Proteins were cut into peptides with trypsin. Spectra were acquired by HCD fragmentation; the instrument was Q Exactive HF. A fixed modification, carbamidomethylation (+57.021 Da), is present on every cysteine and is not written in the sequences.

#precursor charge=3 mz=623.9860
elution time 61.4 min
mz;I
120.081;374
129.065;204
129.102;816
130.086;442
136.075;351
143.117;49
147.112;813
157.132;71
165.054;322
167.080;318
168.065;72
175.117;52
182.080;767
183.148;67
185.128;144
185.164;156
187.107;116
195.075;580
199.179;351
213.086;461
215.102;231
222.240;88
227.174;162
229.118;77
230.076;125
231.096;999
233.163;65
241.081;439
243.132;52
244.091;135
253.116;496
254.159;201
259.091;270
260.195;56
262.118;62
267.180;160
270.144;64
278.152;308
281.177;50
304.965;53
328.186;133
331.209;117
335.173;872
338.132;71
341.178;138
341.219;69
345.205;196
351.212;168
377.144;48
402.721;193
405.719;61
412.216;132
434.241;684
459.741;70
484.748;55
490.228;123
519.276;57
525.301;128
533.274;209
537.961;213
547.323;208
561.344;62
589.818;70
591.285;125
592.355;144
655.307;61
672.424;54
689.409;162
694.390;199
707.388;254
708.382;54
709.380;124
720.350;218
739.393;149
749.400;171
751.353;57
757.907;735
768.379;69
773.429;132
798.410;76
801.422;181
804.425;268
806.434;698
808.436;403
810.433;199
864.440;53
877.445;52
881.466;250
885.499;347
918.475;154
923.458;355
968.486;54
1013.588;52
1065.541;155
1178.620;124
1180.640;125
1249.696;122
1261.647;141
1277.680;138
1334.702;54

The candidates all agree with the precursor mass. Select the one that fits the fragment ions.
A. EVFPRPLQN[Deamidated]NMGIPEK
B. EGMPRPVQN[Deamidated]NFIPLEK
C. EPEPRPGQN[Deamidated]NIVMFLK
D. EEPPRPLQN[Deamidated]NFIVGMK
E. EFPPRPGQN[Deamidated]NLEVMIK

Which one? D, EEPPRPLQN[Deamidated]NFIVGMK.

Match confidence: 95%
Peak annotations:
imm F	120.081
y1-18	129.102
y1-17	130.086
y1	147.112
int. N[Deamidated]N	230.076
a2	231.096
b2-18	241.081
int. QN[Deamidated]	244.091
int. PR	254.159
b2	259.091
int. NF	262.118
y2	278.152
y3	335.173
b3-18	338.132
int. PPR	351.212
int. N[Deamidated]NF	377.144
y4	434.241
int. N[Deamidated]NFI	490.228
y14(3+)	537.961
y5	547.323
int. PPRPL	561.344
b5-18	591.285
int. PRPLQ	592.355
int. PPRPLQ	689.409
y6	694.390
y12(2+)	709.380
y13-17(2+)	749.400
y13(2+)	757.907
b7-18	801.422
y14(2+)	806.434
y7	808.436
y8	923.458
y11	1261.647